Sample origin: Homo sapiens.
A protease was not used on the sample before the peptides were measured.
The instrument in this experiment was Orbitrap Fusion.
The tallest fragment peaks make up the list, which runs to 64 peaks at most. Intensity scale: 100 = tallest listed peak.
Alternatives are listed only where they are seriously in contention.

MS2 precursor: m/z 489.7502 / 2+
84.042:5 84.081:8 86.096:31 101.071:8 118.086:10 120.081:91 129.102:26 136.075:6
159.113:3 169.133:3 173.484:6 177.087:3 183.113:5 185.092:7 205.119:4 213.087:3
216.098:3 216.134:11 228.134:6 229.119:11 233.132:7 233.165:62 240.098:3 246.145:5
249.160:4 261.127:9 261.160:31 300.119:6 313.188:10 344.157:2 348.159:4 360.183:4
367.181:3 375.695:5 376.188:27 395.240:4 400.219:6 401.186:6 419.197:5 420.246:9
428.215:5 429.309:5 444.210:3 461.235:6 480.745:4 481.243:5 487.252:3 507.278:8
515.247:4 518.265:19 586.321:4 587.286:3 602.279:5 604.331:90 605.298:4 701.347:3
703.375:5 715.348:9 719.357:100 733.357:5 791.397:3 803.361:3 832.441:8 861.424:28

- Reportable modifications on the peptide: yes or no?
  Yes, it has oxidation on M1.

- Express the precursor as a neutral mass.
  The calculation (m/z − 1.00728) × 2 returns 977.486 Da.

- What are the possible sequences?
  1) M(+15.99)LSAVSQQV 99%

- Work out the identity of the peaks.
  imm. L/I: 86.096
imm. Q: 101.071
y1: 118.086
y2-H2O: 228.134
y2-NH3: 229.119
a2: 233.132
y2: 246.145
b2: 261.127
SQQ internal: 344.157
b3: 348.159
b4-H2O: 401.186
b4: 419.197
y4-NH3: 444.210
y4: 461.235
prec-H2O++: 480.745
b5: 518.265
b6-H2O: 587.286
b6: 605.298
y7-NH3: 701.347
b7-H2O: 715.348
b7: 733.357
Further peaks fit a co-eluting peptide: FLDPSKSSV [z=2] - y2 205.119, b2 261.160, b3 376.188, y4 420.246, y5 507.278, y6 604.331, y7 719.357, y8 832.441